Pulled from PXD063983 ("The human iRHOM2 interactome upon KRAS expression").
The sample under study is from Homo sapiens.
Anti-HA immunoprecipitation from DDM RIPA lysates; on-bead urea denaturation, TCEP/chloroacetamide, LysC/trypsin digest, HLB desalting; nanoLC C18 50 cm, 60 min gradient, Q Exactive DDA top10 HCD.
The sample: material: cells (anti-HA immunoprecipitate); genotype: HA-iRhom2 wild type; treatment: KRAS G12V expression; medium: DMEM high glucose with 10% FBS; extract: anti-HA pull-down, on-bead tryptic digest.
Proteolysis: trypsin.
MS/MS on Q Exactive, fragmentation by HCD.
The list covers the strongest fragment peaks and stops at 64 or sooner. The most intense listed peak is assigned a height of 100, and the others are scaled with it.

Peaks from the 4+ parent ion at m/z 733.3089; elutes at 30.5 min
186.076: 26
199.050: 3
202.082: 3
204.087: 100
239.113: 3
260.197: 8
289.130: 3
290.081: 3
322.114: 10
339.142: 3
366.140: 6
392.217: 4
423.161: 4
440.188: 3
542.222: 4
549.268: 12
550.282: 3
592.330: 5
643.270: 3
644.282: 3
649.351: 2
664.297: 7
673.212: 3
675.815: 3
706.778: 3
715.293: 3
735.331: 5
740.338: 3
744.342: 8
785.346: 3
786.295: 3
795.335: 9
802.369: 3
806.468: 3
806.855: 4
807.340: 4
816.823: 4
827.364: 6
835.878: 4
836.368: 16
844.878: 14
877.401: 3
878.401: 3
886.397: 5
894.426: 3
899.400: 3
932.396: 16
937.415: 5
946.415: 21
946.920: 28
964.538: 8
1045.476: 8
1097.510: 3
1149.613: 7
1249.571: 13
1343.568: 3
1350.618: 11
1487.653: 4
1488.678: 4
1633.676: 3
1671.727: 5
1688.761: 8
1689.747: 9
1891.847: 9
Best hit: SNHTGFLHMDC[+57.0215]EIK plus an N-glycan near 1241 Da; its composition is open (90%)
Observed mass: 2929.206 Da
Peak assignments:
mz,ion
204.087,ox HexNAc
946.920,Y1²⁺ 13C
186.076,ox HexNAc-H2O
946.415,Y1²⁺
932.396,y7
844.878,Y0²⁺
1249.571,y10
549.268,y4
1350.618,y11
322.114,b3-NH3
795.335,y6
1891.847,Y1
1045.476,y8
1688.761,Y0
260.197,y2
744.342,y12²⁺
664.297,y5
366.140,ox HexHexNAc
735.331,y12-H2O²⁺
423.161,b4-NH3
1487.653,y12
740.338,b7-NH3
675.815,y11²⁺
239.113,int(HT)
644.282,b6
878.401,b8-NH3 13C
877.401,b8-NH3
894.426,b8
706.778,b12-NH3²⁺
202.082,b2
715.293,b12²⁺
290.081,int(C[+57.0215]E)
440.188,b4
339.142,b3